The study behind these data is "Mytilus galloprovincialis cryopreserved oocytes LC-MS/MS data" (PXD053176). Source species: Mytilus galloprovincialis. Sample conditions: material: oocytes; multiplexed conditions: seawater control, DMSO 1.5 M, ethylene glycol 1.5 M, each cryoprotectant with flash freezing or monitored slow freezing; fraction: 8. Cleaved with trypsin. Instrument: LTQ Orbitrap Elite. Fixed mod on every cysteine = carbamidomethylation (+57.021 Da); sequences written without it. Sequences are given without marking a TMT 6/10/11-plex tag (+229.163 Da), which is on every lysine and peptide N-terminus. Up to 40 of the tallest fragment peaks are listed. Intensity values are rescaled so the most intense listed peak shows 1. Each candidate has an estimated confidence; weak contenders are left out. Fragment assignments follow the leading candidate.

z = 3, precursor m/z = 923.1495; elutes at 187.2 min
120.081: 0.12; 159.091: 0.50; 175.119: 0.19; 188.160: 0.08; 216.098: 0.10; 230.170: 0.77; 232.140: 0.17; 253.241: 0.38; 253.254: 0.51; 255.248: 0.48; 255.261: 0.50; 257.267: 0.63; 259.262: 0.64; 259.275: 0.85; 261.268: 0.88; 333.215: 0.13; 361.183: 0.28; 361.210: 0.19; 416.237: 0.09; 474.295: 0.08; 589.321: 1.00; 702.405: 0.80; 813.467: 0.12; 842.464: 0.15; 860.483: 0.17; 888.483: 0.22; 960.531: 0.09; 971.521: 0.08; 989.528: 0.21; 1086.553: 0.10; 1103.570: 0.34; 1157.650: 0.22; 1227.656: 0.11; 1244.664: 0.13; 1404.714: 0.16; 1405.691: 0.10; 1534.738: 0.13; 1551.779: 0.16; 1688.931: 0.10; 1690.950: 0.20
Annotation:
120.081,immonium F
159.091,immonium W
175.119,y1
216.098,int(TN)
230.170,intact tag
232.140,y2
333.215,a1
361.183,y3
361.210,b1
474.295,b2
589.321,b3
702.405,b4
888.483,b5
971.521,b6-H2O
989.528,b6
1086.553,b7-NH3
1103.570,b7
1157.650,y8
1227.656,y9-NH3
1404.714,y10
1534.738,y11-NH3
1551.779,y11
Peptide: MLDLWTNIFCSPNLKDEGR (confidence 99%)
Formula: C117[13C]8H197N29[15N]2O35S2; Theoretical neutral mass: 2766.4239 Da; Precursor mass error: +1.0 ppm; Backbone bonds with an ion: 13 of 18; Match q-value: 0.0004; Order not shown by the fragments: C10-S11, P12-D16